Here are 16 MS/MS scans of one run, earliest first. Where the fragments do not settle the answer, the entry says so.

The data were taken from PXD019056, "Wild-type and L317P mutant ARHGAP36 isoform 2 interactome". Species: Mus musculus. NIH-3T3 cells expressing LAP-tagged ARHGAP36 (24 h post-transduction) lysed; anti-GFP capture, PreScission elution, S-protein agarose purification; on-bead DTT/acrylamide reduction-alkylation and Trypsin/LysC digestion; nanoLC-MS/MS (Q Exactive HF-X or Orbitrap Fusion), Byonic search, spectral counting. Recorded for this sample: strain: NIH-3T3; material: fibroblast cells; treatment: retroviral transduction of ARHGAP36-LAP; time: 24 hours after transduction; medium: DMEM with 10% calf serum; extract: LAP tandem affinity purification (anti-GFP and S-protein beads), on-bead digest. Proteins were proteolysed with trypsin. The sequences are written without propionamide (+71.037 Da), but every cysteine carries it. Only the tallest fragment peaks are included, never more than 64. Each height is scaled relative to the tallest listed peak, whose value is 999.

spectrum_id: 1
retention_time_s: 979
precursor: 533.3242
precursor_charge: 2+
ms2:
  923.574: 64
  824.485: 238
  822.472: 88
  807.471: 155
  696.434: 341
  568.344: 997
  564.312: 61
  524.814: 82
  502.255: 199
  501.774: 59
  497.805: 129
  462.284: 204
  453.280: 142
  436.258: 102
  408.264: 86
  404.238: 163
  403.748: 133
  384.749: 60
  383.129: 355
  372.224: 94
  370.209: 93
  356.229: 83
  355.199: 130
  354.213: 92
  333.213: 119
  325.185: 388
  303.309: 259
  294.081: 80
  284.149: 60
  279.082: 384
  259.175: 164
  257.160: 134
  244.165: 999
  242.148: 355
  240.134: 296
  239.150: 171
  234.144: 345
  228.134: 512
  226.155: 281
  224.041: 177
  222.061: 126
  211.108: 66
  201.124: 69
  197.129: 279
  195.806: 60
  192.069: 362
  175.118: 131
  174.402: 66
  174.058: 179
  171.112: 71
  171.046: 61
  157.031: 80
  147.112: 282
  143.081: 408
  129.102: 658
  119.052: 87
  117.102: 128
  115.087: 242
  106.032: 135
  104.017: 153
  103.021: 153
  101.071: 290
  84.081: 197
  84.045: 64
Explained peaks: y1 +K (147.112) | y2 +P (244.165) | y3 +Q (372.224) | y5 +PV (568.344) | y6 +K (696.434) | y7 +Q (824.485) | y8 +V (923.574) | y8++ (462.284) | y9++ +A (497.805) | b2 +AA (143.081) | b3 +V (242.148) | b4 +Q (370.209) | b8 (822.472) | y1-H2O (129.102) | y2-H2O (226.155) | y3-H2O (354.213) | y3-NH3 (355.199) | y4-H2O (453.280) | y7-NH3 (807.471) | y7-NH3++ (404.238) | a2 (115.087) | precursor-NH3++ (524.814) | int PVQ (325.185) | int VQK (356.229) | imm. Q-NH3 (84.045) | imm. K-NH3 (84.081) | imm. Q (101.071)
Top candidate: AAVQKPVQPK, probability 99%
Elemental formula: C48H84N14O13 | Bond coverage: 8 of 9 | Taxon: Mus musculus

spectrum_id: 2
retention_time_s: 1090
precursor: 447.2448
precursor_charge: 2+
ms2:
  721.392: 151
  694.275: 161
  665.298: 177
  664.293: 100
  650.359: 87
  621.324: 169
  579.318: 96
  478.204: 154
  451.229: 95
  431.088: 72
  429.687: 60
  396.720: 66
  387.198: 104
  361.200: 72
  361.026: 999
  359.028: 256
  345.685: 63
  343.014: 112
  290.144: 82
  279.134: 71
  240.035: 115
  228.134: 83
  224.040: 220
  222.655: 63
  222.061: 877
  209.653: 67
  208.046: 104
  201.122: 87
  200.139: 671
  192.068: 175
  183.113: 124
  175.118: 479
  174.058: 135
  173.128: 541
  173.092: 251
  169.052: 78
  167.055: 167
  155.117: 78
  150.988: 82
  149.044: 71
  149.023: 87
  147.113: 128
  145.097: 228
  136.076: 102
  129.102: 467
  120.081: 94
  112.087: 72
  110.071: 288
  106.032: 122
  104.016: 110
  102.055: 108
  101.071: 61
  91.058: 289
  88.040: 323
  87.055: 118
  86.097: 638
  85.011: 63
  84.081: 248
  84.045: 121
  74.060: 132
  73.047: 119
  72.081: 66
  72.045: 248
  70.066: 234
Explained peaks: y1 +R (175.118) | y3 +FE (451.229) | y4 +K (579.318) | y5 +A (650.359) | y6 +A (721.392) | y6++ (361.200) | y7++ +A (396.720) | b2 +TA (173.092) | a1 (74.060) | a2 (145.097) | imm. E-H2O (84.045) | imm. K-NH3 (84.081) | imm. E (102.055) | imm. R-NH3 (112.087) | imm. F (120.081)
Top candidate: TAAAKFER, probability 90%
Elemental formula: C39H64N12O12 | Bond coverage: 6 of 7 | Taxon: Bos taurus

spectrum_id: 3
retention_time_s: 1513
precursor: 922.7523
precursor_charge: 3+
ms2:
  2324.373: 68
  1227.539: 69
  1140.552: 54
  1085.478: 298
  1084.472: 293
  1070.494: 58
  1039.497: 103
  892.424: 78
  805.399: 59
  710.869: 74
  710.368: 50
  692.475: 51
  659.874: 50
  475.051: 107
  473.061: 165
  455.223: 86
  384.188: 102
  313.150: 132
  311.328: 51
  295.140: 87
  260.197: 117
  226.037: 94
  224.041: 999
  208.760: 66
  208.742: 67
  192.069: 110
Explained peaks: y2 +IK (260.197) | y8 (805.399) | y9 +S (892.424) | y10 +F (1039.497) | y11 +T (1140.552) | y20++ (1070.494) | y24++ (1227.539) | b3 +PSQ (313.150) | b4 +A (384.188) | b5 +A (455.223) | b3-H2O (295.140)
Top candidate: PSQAAGDNQGDEAKEQTFSGGTSQDIK, probability 90%
Elemental formula: C112H176N34O48 | Bond coverage: 9 of 26 | Taxon: Mus musculus

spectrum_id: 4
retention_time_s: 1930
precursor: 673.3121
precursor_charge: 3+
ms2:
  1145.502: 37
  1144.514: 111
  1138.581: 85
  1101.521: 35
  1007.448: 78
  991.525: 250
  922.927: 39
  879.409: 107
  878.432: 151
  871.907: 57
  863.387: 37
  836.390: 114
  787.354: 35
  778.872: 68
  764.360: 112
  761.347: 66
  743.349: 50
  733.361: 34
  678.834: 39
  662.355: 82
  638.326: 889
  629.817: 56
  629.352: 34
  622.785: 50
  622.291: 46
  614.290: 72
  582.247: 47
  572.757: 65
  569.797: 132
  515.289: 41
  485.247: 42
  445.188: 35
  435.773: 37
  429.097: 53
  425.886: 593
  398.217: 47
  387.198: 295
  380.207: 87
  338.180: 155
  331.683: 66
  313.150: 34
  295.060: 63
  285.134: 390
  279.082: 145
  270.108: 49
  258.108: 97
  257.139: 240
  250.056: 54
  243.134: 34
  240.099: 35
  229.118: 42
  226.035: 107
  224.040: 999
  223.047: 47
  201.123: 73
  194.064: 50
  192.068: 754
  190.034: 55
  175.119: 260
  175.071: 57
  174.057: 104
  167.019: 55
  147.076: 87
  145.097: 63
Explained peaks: y1 +R (175.119) | y6 (764.360) | y8 +QN(+0.98) (1007.448) | y9 +H (1144.514) | y9++ (572.757) | y10++ +V (622.291) | y11++ +L (678.834) | y12++ +E (743.349) | y13++ +A (778.872) | y14++ +D (836.390) | y15++ +A (871.907) | b2 +SS (175.071) | y15-NH3++ (863.387) | b3-H2O (258.108) | a2 (147.076)
Top candidate: SSTADAELVHQN(+0.98)GQEFQR, probability 85%; or SSTADAELVHQ(+0.98)NGQEFQR, probability 10%
The doubt is over which residue is modified.
Elemental formula: C83H128N26O33 | Bond coverage: 11 of 17 | Taxon: Mus musculus

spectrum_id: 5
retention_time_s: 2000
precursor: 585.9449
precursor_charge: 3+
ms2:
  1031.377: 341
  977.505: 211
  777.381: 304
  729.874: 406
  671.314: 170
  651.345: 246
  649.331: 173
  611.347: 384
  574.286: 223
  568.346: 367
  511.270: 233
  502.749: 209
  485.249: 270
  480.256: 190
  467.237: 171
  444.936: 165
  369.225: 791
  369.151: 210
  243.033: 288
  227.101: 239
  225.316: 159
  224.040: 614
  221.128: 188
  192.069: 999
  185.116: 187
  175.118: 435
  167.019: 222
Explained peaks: y1 +R (175.118) | y3 +PP (369.225) | y3++ (185.116) | y5 +EI (611.347) | y11++ (671.314) | b8 (1031.377)
Top candidate: QREDEEDELEIPPR with an M+1 precursor, probability 60%

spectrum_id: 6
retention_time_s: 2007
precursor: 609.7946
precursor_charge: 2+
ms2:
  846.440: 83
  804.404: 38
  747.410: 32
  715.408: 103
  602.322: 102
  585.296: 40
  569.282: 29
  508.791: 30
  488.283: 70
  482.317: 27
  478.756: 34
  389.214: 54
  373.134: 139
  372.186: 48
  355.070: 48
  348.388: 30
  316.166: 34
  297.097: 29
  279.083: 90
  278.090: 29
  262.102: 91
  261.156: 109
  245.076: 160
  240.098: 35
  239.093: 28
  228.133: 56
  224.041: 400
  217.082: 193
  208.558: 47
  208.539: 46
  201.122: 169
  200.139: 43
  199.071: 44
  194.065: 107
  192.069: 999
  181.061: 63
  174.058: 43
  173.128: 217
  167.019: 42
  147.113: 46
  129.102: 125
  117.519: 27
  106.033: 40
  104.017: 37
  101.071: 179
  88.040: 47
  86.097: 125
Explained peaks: y1 +K (147.113) | y2 +N (261.156) | y3 +Q (389.214) | y4 +V (488.283) | y5 +N (602.322) | y6 +L (715.408) | b2 +DE (245.076) | b3 +Q (373.134) | y1-H2O (129.102) | y3-NH3 (372.186) | y5-NH3 (585.296) | a1 (88.040) | a2 (217.082) | imm. L/I (86.097) | imm. Q (101.071)
Top candidate: DEQMLNVQNK, probability 99%
Elemental formula: C49H83N15O19S | Bond coverage: 8 of 9

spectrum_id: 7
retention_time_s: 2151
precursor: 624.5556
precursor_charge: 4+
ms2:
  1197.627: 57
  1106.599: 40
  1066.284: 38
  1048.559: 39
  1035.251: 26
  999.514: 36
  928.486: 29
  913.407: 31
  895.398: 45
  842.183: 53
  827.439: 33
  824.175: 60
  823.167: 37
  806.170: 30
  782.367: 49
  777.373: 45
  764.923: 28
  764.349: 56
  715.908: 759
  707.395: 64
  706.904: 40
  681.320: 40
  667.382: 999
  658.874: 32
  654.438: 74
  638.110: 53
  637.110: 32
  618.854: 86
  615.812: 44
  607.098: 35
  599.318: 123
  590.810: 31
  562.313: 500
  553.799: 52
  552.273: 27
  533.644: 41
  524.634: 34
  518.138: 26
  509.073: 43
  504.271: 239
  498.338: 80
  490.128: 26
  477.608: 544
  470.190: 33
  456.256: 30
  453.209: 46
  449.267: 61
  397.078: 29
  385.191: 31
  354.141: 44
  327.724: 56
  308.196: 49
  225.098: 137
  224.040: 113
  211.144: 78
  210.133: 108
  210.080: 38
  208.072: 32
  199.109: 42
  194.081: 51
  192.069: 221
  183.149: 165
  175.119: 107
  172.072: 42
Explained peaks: y4 (456.256) | y8 (827.439) | y9 +T (928.486) | y10 +A (999.514) | y12 +PT (1197.627) | y12++ (599.318) | b2 +SH (225.098) | b3 +E (354.141) | b4 +V (453.209) | b5 +V (552.273) | b6 +E (681.320) | b7 +T (782.367) | b8 +M (913.407) | b7-H2O (764.349) | b8-H2O (895.398)
Top candidate: SHEVVETMCPLPTATTGNVHTAK with an M+1 precursor, probability 90%
Elemental formula: C105H172N30O36S2 | Bond coverage: 12 of 22 | Taxon: Mus musculus

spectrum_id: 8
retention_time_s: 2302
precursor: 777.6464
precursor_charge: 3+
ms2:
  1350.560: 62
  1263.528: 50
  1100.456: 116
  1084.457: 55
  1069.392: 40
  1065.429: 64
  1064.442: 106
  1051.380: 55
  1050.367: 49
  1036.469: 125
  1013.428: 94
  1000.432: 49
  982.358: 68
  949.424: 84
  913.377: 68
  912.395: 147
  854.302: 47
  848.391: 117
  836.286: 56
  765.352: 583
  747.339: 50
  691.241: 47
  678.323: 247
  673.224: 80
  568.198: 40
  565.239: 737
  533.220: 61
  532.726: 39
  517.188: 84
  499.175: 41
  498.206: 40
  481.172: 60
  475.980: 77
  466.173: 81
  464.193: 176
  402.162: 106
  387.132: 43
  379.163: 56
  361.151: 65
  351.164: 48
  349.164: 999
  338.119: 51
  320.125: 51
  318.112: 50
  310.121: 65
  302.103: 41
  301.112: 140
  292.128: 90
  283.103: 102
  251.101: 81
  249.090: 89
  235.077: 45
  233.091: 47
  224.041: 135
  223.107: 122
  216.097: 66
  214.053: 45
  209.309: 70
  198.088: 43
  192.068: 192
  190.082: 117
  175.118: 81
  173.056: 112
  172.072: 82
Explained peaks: y1 +R (175.118) | y2 +C (349.164) | y3 +D (464.193) | y4 +T (565.239) | y5 +I (678.323) | y6 +S (765.352) | y7 +M(+15.99) (912.395) | y8 +T (1013.428) | y9 +S (1100.456) | y10 +Y (1263.528) | y11 +S (1350.560) | b2 +N(+0.98)G (173.056) | b3 +Q (301.112) | b4 +T (402.162) | y6-H2O (747.339) | y7-CH4SO (848.391) | y9-CH4SO (1036.469) | b3-H2O (283.103) | b5-NH3 (499.175) | b6-NH3 (673.224) | b7-NH3 (836.286) | b9-NH3 (1051.380) | int TN-H2O (198.088) | int TN (216.097) | int SY-CO (223.107) | int SY-H2O (233.091) | int TM(+15.99) (249.090) | int SY (251.101) | int YQ (292.128) | int YQS-H2O (361.151) | int YQS (379.163) | int CYQ (466.173)
Top candidate: N(+0.98)GQTNCYQSYSTM(+15.99)SITDCR, probability 55%; or NGQ(+0.98)TNCYQSYSTM(+15.99)SITDCR, probability 35%
The doubt is over which residue is modified.
Taxon: Bos taurus

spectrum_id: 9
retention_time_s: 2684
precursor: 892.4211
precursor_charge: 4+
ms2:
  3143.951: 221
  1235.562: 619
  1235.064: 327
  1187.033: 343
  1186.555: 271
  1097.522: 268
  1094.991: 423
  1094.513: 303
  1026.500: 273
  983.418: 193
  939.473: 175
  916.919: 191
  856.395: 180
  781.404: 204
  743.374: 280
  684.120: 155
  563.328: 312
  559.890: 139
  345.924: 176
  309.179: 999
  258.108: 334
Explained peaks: y4 (563.328) | y6 +SM (781.404) | y8 +SA (939.473) | y9 +S (1026.500) | y21++ (1094.513) | y23++ +PS (1186.555) | b2 +QE (258.108) | b10 (1097.522) | b24++ (1235.064) | b24++ M+1 (1235.562)
Top candidate: QEPVKTEMGPPPSPASTCSDASSIASSASMPYKR with an M+1 precursor, probability 90%
Elemental formula: C149H241N41O54S3 | Bond coverage: 9 of 33 | Taxon: Mus musculus

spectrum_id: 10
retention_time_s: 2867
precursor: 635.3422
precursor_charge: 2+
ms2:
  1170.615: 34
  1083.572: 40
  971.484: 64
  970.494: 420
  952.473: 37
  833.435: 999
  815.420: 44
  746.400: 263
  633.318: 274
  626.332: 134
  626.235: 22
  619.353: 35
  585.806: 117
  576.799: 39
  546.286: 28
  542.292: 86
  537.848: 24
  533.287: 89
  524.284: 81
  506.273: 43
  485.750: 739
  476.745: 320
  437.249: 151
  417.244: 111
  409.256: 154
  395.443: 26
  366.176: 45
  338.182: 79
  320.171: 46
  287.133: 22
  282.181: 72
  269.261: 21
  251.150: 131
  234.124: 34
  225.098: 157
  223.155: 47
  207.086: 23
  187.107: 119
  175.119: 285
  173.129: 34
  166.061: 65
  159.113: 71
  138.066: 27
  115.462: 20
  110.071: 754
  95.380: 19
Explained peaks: y1 +R (175.119) | y3 +LE (417.244) | y4 +E (546.286) | y5 +S (633.318) | y6 +L (746.400) | y7 +S (833.435) | y8 +H (970.494) | y8++ (485.750) | y9 +I (1083.572) | y9++ (542.292) | y10 +S (1170.615) | y10++ (585.806) | b2 +VS (187.107) | b4 +IH (437.249) | b5 +S (524.284) | y2-NH3 (287.133) | y7-H2O (815.420) | y8-H2O (952.473) | y8-H2O++ (476.745) | y9-H2O++ (533.287) | y10-H2O++ (576.799) | b3-H2O (282.181) | b5-H2O (506.273) | b6-H2O (619.353) | a2 (159.113) | a4 (409.256) | precursor-H2O++ (626.332) | int HS-H2O (207.086) | int IH-CO (223.155) | int HS (225.098) | int IH (251.150) | int SIH-H2O (320.171) | int SIH (338.182) | imm. H (110.071)
Top candidate: VSIHSLSELER, probability 99%
Elemental formula: C54H92N16O19 | Bond coverage: 9 of 10 | Taxon: Mus musculus

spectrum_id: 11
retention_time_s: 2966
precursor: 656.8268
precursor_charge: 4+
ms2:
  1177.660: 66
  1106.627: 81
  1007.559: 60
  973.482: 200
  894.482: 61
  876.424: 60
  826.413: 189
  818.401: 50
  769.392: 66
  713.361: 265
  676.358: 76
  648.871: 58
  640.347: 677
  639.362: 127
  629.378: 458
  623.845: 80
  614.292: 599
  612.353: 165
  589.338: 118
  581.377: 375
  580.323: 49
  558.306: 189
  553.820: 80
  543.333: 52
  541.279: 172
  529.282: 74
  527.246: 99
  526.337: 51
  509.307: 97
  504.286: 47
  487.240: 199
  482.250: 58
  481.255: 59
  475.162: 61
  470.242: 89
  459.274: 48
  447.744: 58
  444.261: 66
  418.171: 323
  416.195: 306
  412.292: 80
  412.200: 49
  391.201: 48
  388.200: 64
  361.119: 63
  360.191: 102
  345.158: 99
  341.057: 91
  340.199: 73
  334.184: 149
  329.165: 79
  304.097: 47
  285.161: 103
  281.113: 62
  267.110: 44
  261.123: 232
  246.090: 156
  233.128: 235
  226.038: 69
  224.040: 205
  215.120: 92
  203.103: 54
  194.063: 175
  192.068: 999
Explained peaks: y2 +FD (281.113) | y3 +H (418.171) | y5 +PV (614.292) | y6 +V (713.361) | y7 +Y (876.424) | y8 +P (973.482) | y8++ (487.240) | b2 +TT (203.103) | b7++ (391.201) | b8 +I (894.482) | b8++ (447.744) | b9 +I (1007.559) | b9++ (504.286) | b10 +V (1106.627) | b10++ (553.820) | b11 +A (1177.660) | b11++ (589.338) | b12++ +C (676.358) | b14++ +EG (769.392) | b15++ +N (826.413) | b11-H2O++ (580.323) | int PVH (334.184) | int VAC (345.158) | int PYV (360.191) | int CEG (361.119) | int CEGN (475.162) | int PVHF (481.255)
Top candidate: TTQANKHIIVACEGNPYVPVHFD, probability 99%
Elemental formula: C117H178N32O35S | Bond coverage: 14 of 22 | Taxon: Bos taurus

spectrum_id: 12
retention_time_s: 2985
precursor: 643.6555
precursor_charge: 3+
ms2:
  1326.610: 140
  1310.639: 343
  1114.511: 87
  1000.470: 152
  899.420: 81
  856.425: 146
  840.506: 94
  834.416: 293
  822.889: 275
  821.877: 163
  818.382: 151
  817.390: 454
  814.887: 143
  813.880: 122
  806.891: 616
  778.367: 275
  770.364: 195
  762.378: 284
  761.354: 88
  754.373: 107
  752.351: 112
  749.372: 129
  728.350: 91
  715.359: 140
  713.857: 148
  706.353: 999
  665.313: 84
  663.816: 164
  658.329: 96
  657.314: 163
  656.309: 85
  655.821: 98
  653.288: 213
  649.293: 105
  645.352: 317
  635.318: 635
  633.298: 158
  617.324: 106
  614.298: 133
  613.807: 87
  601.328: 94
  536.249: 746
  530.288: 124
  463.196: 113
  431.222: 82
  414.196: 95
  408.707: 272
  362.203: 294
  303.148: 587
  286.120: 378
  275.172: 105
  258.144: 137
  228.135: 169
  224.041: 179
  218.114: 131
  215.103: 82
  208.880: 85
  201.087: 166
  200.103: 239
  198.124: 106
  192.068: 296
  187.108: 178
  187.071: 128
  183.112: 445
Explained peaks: y2 +QA (218.114) | b2 +CK (303.148) | b7++ (431.222) | b10++ +VHE (613.807) | b11++ +S (657.314) | b12++ +L (713.857) | b13++ +A (749.372) | b14++ +D (806.891) | b15++ +V (856.425) | y2-H2O (200.103) | y2-NH3 (201.087) | y4-H2O (414.196) | b2-NH3 (286.120)
Top candidate: CKPVNTFVHESLADVQA, probability 99%
Elemental formula: C84H133N23O27S | Bond coverage: 8 of 16 | Taxon: Bos taurus

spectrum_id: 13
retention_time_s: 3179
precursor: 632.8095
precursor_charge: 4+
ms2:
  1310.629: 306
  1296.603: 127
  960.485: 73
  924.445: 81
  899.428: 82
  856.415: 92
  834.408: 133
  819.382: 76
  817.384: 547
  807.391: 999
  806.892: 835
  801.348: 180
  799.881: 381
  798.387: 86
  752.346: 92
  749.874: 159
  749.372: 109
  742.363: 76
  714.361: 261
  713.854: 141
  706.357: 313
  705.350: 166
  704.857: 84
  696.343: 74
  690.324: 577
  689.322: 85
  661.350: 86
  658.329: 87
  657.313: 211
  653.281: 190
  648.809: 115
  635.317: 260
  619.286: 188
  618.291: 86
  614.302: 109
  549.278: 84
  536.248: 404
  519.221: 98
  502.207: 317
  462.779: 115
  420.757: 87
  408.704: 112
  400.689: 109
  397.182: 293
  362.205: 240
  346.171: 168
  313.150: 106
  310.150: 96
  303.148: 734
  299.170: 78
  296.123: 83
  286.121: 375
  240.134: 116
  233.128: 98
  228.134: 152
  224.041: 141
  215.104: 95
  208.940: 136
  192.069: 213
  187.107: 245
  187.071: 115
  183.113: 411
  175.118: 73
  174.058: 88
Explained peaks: none made
Top candidate: unassigned

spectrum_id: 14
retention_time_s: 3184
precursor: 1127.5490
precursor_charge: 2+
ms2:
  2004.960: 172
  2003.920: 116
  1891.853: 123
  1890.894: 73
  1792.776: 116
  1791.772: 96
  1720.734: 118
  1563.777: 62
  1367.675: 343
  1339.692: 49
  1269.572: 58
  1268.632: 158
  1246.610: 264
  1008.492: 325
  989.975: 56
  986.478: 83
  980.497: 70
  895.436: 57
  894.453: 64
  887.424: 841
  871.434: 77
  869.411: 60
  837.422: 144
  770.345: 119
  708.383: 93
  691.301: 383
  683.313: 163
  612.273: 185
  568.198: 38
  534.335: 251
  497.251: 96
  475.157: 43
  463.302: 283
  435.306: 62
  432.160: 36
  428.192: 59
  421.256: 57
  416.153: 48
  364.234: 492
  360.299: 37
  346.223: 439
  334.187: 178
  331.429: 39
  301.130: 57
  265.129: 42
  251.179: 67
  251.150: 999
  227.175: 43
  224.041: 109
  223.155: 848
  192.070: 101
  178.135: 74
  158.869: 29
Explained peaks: y6 (691.301) | y8 +PV (887.424) | y9 +V (986.478) | y11 +PY (1246.610) | y15 (1720.734) | y16 +A (1791.772) | y17 +V (1890.894) | y18 +I (2003.920) | b2 +HI (251.150) | b3 +I (364.234) | b4 +V (463.302) | b5 +A (534.335) | b6 +C (708.383) | b7 +E (837.422) | b8 +G (894.453) | b9 +N (1008.492) | b11 +PY (1268.632) | b12 +V (1367.675) | b14 +PV (1563.777) | b17++ +H(+15.99)FD (989.975) | y8-H2O (869.411) | b3-H2O (346.223) | a2 (223.155) | a4 (435.306) | a9 (980.497) | int II (227.175) | int H(+15.99)F (301.130) | int H(+15.99)FD (416.153) | int CEGN (475.157) | int PVH(+15.99)F (497.251) | int PVH(+15.99)FD (612.273) | int PVH(+15.99)FDA (683.313) | y16 M+1 (1792.776)
Top candidate: HIIVACEGNPYVPVH(+15.99)FDASV, probability 70%

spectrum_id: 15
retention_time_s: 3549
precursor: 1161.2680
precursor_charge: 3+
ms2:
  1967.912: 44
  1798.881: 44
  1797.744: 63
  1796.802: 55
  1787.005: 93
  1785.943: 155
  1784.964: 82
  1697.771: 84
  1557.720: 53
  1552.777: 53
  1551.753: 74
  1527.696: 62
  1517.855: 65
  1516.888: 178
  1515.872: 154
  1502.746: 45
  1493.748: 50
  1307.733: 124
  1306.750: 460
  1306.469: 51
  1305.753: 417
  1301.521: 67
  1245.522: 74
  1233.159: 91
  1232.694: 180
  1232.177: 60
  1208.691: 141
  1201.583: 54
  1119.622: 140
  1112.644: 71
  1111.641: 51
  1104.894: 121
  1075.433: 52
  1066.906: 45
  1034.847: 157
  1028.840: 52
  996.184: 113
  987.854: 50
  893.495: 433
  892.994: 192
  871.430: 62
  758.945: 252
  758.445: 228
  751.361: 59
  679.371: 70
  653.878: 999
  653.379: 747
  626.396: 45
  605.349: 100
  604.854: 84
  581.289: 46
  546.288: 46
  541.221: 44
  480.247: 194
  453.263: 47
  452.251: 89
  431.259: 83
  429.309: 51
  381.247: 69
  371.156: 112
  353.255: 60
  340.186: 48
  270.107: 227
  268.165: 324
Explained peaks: y4 (431.259) | y10 (1111.641) | y11 +P (1208.691) | y11++ (604.854) | y12 +P (1305.753) | y12++ (653.379) | y14 +PL (1515.872) | y14++ (758.445) | y17 +PGD (1784.964) | y17++ (892.994) | y23++ (1232.177) | y28++ (1502.746) | b3 +GIP (268.165) | b4 +L (381.247) | b12 (1245.522) | b16 (1697.771) | y28-H2O++ (1493.748) | a4 (353.255) | int PGD (270.107) | int PEL (340.186) | int PTGD (371.156) | int PPKE (452.251) | int PLPTGD (581.289) | y12++ M+1 (653.878) | y14++ M+1 (758.945) | y12 M+1 (1306.750) | y14 M+1 (1516.888)
Top candidate: GIPLPTGDTS(+79.97)PEPELLPGDPLPPPKEVINGNIK, probability 60%; or GIPLPTGDT(+79.97)SPEPELLPGDPLPPPKEVINGNIK, probability 15%; or GIPLPT(+79.97)GDTSPEPELLPGDPLPPPKEVINGNIK, probability 10%
The doubt is over which residue is modified.
Taxon: Mus musculus

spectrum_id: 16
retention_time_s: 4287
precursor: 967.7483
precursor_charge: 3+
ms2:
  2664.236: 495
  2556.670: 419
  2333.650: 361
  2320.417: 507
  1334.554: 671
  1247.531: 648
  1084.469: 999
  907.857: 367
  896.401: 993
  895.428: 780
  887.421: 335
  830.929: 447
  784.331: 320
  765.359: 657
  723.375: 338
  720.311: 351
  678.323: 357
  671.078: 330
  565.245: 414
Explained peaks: y4 (565.245) | y5 +I (678.323) | y6 +S (765.359) | y7 +M (896.401) | y9 +ST (1084.469) | y10 +Y (1247.531) | y11 +S (1334.554) | b8 (887.421) | b12++ (720.311) | b13++ +Q (784.331)
Top candidate: NVACKN(+0.98)GQTNCYQSYSTMSITDCR, probability 65%; or N(+0.98)VACKNGQTNCYQSYSTMSITDCR, probability 10%; or NVACKNGQ(+0.98)TNCYQSYSTMSITDCR, probability 5%
The doubt is over which residue is modified.
Taxon: Bos taurus